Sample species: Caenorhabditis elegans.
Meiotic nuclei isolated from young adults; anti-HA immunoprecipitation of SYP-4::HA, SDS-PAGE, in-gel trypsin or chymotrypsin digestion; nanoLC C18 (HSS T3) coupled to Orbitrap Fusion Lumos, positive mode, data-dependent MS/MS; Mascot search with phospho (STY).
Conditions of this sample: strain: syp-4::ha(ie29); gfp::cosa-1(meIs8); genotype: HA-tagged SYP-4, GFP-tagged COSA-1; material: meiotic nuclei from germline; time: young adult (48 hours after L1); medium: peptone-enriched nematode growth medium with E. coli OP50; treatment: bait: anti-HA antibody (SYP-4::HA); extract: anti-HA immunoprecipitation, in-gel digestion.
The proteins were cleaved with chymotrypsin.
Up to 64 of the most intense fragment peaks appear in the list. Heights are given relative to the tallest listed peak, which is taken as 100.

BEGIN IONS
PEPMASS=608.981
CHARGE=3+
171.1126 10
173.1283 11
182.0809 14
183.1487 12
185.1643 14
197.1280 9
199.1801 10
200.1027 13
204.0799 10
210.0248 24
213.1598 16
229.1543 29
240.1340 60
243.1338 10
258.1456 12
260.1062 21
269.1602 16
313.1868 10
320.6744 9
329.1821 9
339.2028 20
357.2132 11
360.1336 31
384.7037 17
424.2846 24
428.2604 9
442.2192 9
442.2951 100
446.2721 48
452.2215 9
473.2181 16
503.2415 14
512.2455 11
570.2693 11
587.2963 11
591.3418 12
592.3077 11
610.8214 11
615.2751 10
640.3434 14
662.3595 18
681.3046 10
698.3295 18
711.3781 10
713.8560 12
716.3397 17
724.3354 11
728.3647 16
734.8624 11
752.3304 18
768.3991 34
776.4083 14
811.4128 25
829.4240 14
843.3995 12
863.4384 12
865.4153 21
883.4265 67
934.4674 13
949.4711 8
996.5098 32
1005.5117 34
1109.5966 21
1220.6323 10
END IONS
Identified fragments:
y2 +HL: 269.16
y4 +NE: 512.25
y5 +K: 640.34
y5²⁺: 320.67
y6 +A: 711.38
y7 +G: 768.40
y7²⁺: 384.70
y8 +D: 883.43
y8²⁺: 442.22
y9 +I: 996.51
y10 +L: 1109.60
y13²⁺ +C[+57.0215]AQ: 734.86
b2 +EK: 258.15
b3 +V: 357.21
b6 +C[+57.0215]AQ: 716.34
b7 +L: 829.42
y8-H2O: 865.42
y11-NH3: 1220.63
y11-NH3²⁺: 610.82
b2-H2O: 240.13
b3-H2O: 339.20
b5-H2O: 570.27
b6-H2O: 698.33
b7-H2O: 811.41
internal AQ: 200.10
internal VC[+57.0215]: 260.11
internal AQL: 313.19
internal C[+57.0215]AQ: 360.13
internal C[+57.0215]AQL: 473.22
Best match: EKVC[+57.0215]AQLIDGAKNEHL
Conf.: 99%
Other contenders: n/a
Modifications: carbamidomethylation on C4
Theoretical neutral mass: 1823.9200 Da
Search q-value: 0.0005
Source protein: Small ribosomal subunit protein uS10 (rps-20, Q8WQA8)
Location: 32-47
Protein's organism: Caenorhabditis elegans
Measured neutral mass: 1823.921 Da